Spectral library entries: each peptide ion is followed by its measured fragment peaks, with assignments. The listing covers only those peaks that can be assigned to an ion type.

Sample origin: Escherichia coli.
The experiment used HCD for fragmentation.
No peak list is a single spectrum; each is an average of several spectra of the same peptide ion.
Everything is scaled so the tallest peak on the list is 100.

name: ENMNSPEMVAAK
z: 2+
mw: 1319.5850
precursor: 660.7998
ions:
  102.055: 32  # a1
  104.053: 48  # immonium M
  129.102: 95  # y1-H2O
  130.086: 31  # y1-NH3
  147.113: 79  # y1
  201.124: 48  # y2-NH3
  216.098: 70  # a2
  218.150: 28  # y2
  226.082: 54  # b2-H2O
  242.149: 36  # VAA internal
  244.093: 74  # b2
  289.186: 54  # y3
  373.193: 24  # MVAA internal
  388.253: 21  # y4
  519.294: 22  # y5
  651.794: 42  # precursor-H2O++
  652.290: 43  # precursor-NH3++
  745.390: 100  # y7
  832.424: 68  # y8
  929.434: 22  # y9-NH3
  946.462: 45  # y9
  1077.505: 25  # y10
Reliability: very high

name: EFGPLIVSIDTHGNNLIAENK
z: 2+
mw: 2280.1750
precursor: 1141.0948
ions:
  120.081: 21  # immonium F
  129.103: 30  # y1-H2O
  147.113: 13  # y1
  155.082: 21  # GP internal
  183.149: 26  # PL-CO internal
  211.144: 30  # PL internal
  244.130: 13  # y2-NH3
  249.124: 14  # a2
  259.108: 13  # b2-H2O
  261.156: 69  # y2
  268.165: 34  # GPL internal
  324.229: 18  # PLI internal
  372.188: 31  # y3-H2O
  381.250: 16  # GPLI internal
  390.199: 24  # y3
  413.182: 32  # b4-H2O
  461.236: 100  # y4
  516.284: 27  # a5
  526.267: 76  # b5-H2O
  544.277: 38  # b5
  574.320: 27  # y5
  629.365: 40  # a6
  639.351: 34  # b6-H2O
  657.363: 39  # b6
  738.424: 15  # b7-H2O
  756.429: 14  # b7
  972.513: 46  # y9
  974.533: 18  # y18++
  1003.039: 19  # y19++
  1003.534: 29  # y19++ iso1
  1109.566: 26  # y10
  1132.095: 21  # precursor-H2O++
  1132.592: 35  # precursor-NH3++
  1210.617: 43  # y11
  1325.642: 45  # y12
  1438.736: 22  # y13
  1508.745: 18  # y14-NH3
  1525.766: 87  # y14
  1607.815: 19  # y15-NH3
  1624.828: 82  # y15
  1737.917: 16  # y16
Reliability: very high

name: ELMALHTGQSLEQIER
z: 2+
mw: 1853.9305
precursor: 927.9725
ions:
  110.070: 24  # immonium H
  175.117: 18  # y1
  215.136: 19  # a2
  239.113: 14  # HT internal
  304.157: 10  # y2
  356.161: 28  # b3-H2O
  374.170: 30  # b3
  445.205: 27  # b4
  545.302: 16  # y4
  640.317: 27  # y11-H2O++
  649.323: 36  # y11++
  677.344: 10  # b6-H2O
  695.347: 19  # b6
  705.864: 10  # y12++
  796.383: 11  # b7
  874.451: 19  # y7
  918.956: 37  # precursor-H2O++
  1002.514: 10  # y8
  1059.531: 81  # y9
  1160.575: 100  # y10
  1279.613: 12  # y11-H2O
  1280.629: 12  # y11-H2O iso1
  1297.634: 74  # y11
  1410.714: 22  # y12
Reliability: very high

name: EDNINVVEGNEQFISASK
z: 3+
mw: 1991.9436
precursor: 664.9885
ions:
  147.113: 19  # y1
  172.071: 13  # GN internal
  186.124: 24  # NV-CO internal
  201.123: 20  # IS internal
  214.118: 22  # NV internal
  216.134: 10  # y2-H2O
  217.082: 8  # a2
  227.066: 18  # b2-H2O
  229.118: 19  # VE internal
  230.077: 16  # DN internal
  234.145: 44  # y2
  244.093: 13  # NE internal
  245.077: 11  # b2
  305.181: 23  # y3
  313.186: 10  # NVV internal
  341.109: 46  # b3-H2O
  342.179: 9  # NIN internal
  343.161: 11  # DNI internal
  359.119: 35  # b3
  392.214: 100  # y4
  444.209: 10  # a4
  454.193: 24  # b4-H2O
  472.204: 15  # b4
  505.298: 44  # y5
  568.236: 10  # b5-H2O
  569.220: 11  # b5-NH3
  586.247: 24  # b5
  652.366: 59  # y6
  667.304: 32  # b6-H2O
  668.291: 27  # b6-NH3
  685.314: 45  # b6
  763.399: 17  # y7-NH3
  780.423: 26  # y7
  909.466: 14  # y8
  1063.505: 8  # y10-NH3
  1080.532: 25  # y10
  1192.551: 14  # y11-NH3
  1209.573: 24  # y11
Reliability: very high